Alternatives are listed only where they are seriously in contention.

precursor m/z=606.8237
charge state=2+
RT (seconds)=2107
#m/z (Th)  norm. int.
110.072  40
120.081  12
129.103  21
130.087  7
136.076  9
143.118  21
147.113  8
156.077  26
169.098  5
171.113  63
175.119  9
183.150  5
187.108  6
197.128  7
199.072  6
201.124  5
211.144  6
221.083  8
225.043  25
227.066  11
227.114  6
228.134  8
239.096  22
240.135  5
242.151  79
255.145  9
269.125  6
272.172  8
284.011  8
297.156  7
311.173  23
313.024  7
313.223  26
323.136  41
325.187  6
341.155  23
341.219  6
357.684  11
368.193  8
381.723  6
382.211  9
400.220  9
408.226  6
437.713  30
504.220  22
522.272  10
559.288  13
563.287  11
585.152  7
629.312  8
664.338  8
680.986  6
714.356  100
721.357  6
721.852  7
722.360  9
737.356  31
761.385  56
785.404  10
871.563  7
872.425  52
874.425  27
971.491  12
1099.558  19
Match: IGAVSAPIYNAH
Probability correct: 0.99
Alternatives: none found
Modifications: none
Calculated monoisotopic mass: 1211.6299 Da
Share of listed intensity explained: 52%
Bond coverage: 10 of 11
Protein match: von Willebrand factor A domain-containing protein 8 (VWA8, A3KMH1)
Residues: 733-744
Organism: Homo sapiens
Neutral mass: 1211.633 Da
Annotated peaks: 156.077: y1+; 227.114: y2+; 341.155: y3+; 504.220: y4+; 714.356: y6+; 357.684: y6++; 785.404: y7+; 872.425: y8+; 971.491: y9+; 1099.558: y11+; 171.113: b2+; 242.151: b3+; 341.219: b4+; 143.118: a2+; 313.223: a4+; 169.098: int(AP); 183.150: int(PI-CO); 187.108: int(VS); 211.144: int(PI); 228.134: int(GAV); 559.288: int(PIYNA); 110.072: imm(H); 136.076: imm(Y)

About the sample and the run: The sample originates from Homo sapiens. Fragmentation by HCD.